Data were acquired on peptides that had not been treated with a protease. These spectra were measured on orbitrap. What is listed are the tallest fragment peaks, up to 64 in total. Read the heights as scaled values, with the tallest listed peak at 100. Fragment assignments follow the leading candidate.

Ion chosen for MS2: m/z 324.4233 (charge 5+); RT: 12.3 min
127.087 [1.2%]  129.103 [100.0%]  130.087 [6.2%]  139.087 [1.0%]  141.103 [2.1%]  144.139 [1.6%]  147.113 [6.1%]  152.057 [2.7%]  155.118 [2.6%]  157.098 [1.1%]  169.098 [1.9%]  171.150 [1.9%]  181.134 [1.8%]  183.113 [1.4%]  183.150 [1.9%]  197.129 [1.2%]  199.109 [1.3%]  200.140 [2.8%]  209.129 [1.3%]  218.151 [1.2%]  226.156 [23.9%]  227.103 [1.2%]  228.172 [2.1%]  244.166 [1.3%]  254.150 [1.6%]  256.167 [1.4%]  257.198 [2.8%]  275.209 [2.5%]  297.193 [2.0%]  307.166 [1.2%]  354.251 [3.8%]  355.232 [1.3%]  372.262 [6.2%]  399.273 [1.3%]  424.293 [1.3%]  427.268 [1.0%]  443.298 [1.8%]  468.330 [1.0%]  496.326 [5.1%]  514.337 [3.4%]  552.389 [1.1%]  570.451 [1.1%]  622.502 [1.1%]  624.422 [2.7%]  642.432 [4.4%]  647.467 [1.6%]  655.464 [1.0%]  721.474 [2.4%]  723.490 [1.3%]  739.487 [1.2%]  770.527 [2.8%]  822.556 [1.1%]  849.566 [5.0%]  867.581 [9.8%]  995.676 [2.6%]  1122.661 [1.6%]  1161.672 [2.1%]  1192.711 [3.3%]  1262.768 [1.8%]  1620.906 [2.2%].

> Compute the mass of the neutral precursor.
In daltons, 1617.080, from (m/z − 1.00728) × 5.

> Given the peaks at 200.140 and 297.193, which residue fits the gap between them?
The gap comes to 97.053. The residue that fits is proline (P), residue mass 97.053.

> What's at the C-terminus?
Lysine, symbol K.

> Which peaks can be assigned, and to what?
m/z 147.113: y1 +K
m/z 275.209: y2 +K
m/z 372.262: y3 +P
m/z 443.298: y4 +A
m/z 514.337: y5 +A
m/z 642.432: y6 +K
m/z 770.527: y7 +K
m/z 867.581: y8 +P
m/z 995.676: y9 +K
m/z 200.140: b2 +AK
m/z 297.193: b3 +P
m/z 129.103: y1-H2O
m/z 130.087: y1-NH3
m/z 257.198: y2-H2O
m/z 354.251: y3-H2O
m/z 355.232: y3-NH3
m/z 183.113: b2-NH3
m/z 399.273: internal KKAA
m/z 424.293: internal PKVV
m/z 496.326: internal PKKAA
m/z 552.389: internal PKVVK

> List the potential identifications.
AKPKVVKPKKAAPKK
Reliability: confident

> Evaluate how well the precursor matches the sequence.
Expected m/z 324.4236; deviation -1.0 ppm.

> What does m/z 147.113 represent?
What appears at m/z 147.113 is y1, namely the last residue (K), charge 1+.

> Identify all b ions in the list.
b2 and b3.

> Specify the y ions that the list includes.
y1, y2, y3, y4, y5, y6, y7, y8 and y9.